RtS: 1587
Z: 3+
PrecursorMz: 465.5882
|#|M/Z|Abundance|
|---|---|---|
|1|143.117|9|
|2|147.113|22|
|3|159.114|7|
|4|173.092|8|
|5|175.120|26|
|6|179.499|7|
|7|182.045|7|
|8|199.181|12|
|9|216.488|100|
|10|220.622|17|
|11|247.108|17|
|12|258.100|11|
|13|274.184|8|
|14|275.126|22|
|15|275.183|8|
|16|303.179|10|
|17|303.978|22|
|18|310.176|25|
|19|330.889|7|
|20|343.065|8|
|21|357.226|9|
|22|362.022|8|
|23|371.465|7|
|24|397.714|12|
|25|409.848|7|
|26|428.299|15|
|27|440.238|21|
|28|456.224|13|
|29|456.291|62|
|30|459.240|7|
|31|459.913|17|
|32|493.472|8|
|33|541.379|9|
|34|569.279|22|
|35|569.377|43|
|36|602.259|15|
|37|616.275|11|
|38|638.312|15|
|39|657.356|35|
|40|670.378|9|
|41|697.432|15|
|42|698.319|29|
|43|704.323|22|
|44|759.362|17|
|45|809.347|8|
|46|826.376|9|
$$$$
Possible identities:
* RLSVLQEEHQR [firm]
Mods: none
Formula: C58H99N21O19
Mass error: +0.1 ppm
Explained intensity: 39%
Bond coverage: 8 of 10
Protein: Sarcolemma associated protein b isoform X1 (slmapb, A0A8M2B8Z6)
Protein's organism: Danio rerio
Stretches of unproven order: R1-S3
Ion assignments: 456.291 = b4, 569.377 = b5, 698.319 = y5, 175.120 = y1, 569.279 = y4, 440.238 = y3, 220.622 = y3++, 459.913 = precursor-NH3+++, 697.432 = b6, 428.299 = a4, 303.179 = y2, 357.226 = b3, 826.376 = y6, 541.379 = a5, 809.347 = y6-NH3

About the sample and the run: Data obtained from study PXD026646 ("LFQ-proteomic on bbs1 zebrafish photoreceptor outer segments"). The sample comes from Danio rerio. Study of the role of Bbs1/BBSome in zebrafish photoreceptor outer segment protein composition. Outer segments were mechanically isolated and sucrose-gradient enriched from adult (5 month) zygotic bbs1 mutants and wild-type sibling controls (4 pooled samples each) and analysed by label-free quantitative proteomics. The sample: material: photoreceptor outer segments (retina); genotype: wild type sibling; time: adult, 5 months; extract: sucrose gradient enriched outer segments. Digestion enzyme: trypsin. The mass spectrometer used was Q Exactive HF, with HCD as the fragmentation method.